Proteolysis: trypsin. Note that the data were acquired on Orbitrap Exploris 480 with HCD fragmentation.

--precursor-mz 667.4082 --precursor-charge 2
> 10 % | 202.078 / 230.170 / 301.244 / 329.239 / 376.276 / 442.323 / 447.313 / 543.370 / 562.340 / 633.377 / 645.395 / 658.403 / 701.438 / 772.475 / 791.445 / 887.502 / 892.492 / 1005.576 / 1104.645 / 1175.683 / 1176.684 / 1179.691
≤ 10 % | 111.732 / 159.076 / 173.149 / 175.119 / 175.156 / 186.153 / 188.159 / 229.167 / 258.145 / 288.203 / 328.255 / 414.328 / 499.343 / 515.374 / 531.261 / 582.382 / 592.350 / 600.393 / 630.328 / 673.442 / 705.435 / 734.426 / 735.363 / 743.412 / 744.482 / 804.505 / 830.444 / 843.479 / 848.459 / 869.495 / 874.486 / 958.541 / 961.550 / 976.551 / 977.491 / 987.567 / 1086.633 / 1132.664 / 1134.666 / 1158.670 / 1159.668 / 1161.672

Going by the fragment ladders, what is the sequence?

Precursor at m/z 667.4082 and 2+, hence neutral mass 1332.802 Da.

y-ion series, C-terminus onward, starting at 19.018 (water plus a proton):
y1 376.276: +357.258 = K(+229.16)
y2 447.313: +71.037 = A
y3 562.340: +115.027 = D
y4 633.377: +71.037 = A
y5 734.426: +101.049 = T
y6 791.445: +57.019 = G
y7 892.492: +101.047 = T
y8 1005.576: +113.084 = L/I
From the last y ion to the whole peptide (MH+): 328.23 = V with the terminal +229.16

We read the b series from the N-terminus, starting from a proton (1.007):
b1 329.239: +328.232 = V with the terminal +229.16
b2 442.323: +113.084 = L/I
b3 543.370: +101.047 = T
b4 600.393: +57.023 = G
b5 701.438: +101.045 = T
b6 772.475: +71.037 = A
b7 887.502: +115.027 = D
b8 958.541: +71.039 = A
Subtract the last b ion from the whole peptide (MH+, less water): 357.26 = K(+229.16)

The peptide that matches is (+229.16)-VITGTADAK(+229.16), with a calculated mass of 1332.802 Da. The ladders do not distinguish L from I.

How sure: 99%
Assigned peaks: 159.076 is internal TG; 230.170 is intact tag; 301.244 is a1; 329.239 is b1; 376.276 is y1; 414.328 is a2; 442.323 is b2; 447.313 is y2; 515.374 is a3; 543.370 is b3; 562.340 is y3; 582.382 is b4-H2O; 600.393 is b4; 633.377 is y4; 658.403 is prec-H2O++; 673.442 is a5; 701.438 is b5; 734.426 is y5; 744.482 is a6; 772.475 is b6; 791.445 is y6; 869.495 is b7-H2O; 874.486 is y7-H2O; 887.502 is b7; 892.492 is y7; 958.541 is b8; 987.567 is y8-H2O; 1005.576 is y8
Probable second peptide in the scan: (+229.16)-GEDVISEK(+229.16), 2+, precursor 667.88. Ions: 531.261 is b3; 592.350 is y3; 630.328 is b4; 705.435 is y4; 743.412 is b5; 804.505 is y5; 830.444 is b6